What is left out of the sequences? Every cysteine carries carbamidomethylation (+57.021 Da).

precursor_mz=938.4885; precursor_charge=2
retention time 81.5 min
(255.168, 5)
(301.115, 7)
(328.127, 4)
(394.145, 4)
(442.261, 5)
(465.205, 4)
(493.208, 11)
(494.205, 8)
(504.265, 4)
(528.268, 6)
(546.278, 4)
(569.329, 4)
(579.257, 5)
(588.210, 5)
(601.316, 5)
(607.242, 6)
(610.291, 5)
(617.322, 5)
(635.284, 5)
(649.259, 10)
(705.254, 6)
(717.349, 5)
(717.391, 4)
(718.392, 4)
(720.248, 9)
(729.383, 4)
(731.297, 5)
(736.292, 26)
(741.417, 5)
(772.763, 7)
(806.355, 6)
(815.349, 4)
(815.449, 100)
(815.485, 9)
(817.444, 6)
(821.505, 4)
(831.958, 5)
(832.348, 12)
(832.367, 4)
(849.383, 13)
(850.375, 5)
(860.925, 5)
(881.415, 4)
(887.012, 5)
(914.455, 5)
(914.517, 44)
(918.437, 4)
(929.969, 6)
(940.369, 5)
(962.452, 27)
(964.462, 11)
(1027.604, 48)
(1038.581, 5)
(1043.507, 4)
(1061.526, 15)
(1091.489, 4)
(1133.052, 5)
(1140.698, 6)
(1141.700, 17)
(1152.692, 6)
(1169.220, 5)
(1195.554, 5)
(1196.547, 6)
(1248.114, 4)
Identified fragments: 815.449 -> y7, 1027.604 -> y9, 914.517 -> y8, 962.452 -> b8, 736.292 -> b6, 1061.526 -> b9, 849.383 -> b7, 832.348 -> b7-NH3, 493.208 -> b4, 607.242 -> b5, 1140.698 -> y10, 929.969 -> p-NH3(2+), 579.257 -> a5, 328.127 -> b3-H2O, 1043.507 -> b9-H2O, 718.392 -> y6, 504.265 -> y4
Rank 1: DVMFNEIIVPTLDTIR
Confidence: highly likely, 90%
Mods: none | Molecular formula: C84H138N20O26S | Calculated monoisotopic mass: 1874.9812 Da | Share of listed intensity explained: 55% | Bond coverage: 8 of 15 | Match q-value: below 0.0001 | Residues whose order the peaks leave open: D1-F4, T11-L12, D13-R16

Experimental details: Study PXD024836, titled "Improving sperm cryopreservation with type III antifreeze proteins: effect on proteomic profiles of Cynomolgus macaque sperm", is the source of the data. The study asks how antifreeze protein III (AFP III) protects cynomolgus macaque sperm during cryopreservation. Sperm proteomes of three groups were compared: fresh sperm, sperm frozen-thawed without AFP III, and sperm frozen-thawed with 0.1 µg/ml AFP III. Conditions of this sample: organism: Macaca fascicularis; material: sperm. Digestion: trypsin. Spectra were acquired on timsTOF Pro.